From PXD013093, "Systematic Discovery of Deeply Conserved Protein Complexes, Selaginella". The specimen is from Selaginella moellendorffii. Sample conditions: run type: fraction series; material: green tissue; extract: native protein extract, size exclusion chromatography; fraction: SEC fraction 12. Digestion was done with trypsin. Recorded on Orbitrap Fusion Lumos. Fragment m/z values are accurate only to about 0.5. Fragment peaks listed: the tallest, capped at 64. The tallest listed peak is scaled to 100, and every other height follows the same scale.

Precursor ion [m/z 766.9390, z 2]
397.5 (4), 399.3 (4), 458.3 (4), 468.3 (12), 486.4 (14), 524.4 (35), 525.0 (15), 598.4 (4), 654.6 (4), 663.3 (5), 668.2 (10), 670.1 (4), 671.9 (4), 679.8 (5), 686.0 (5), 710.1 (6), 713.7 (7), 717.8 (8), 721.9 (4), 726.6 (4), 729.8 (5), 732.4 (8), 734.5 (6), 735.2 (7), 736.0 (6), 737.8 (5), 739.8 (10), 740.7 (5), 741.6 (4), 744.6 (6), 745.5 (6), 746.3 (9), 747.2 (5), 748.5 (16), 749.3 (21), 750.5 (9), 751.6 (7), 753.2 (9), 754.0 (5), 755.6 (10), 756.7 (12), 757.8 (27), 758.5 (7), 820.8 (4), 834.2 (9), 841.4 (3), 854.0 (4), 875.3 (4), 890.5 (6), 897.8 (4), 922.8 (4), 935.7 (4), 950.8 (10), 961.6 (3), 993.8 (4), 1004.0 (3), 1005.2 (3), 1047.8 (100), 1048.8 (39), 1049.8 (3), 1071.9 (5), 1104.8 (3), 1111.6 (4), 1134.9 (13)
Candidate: VVEASPPSPAPIVAAK
Reliability: 90%
Mods: none
Molecular formula: C70H117N17O21
Calculated mass: 1531.8610 Da
Precursor mass error: +1.6 ppm
Backbone bonds with an ion: 6 of 15
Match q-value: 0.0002
Protein's organism: Selaginella moellendorffii
Measured neutral mass: 1531.863 Da
Stretches of unproven order: E3-A4, P7-A10, P11-K16
Fragment matches:
- 399.3: b_4
- 468.3: b_5-H2O
- 486.4: b_5
- 524.4: y_11^2+
- 668.2: y_14^2+
- 717.8: y_15^2+
- 935.7: b_10
- 950.8: y_10
- 1047.8: y_11
- 1048.8: y_11 13C
- 1134.9: y_12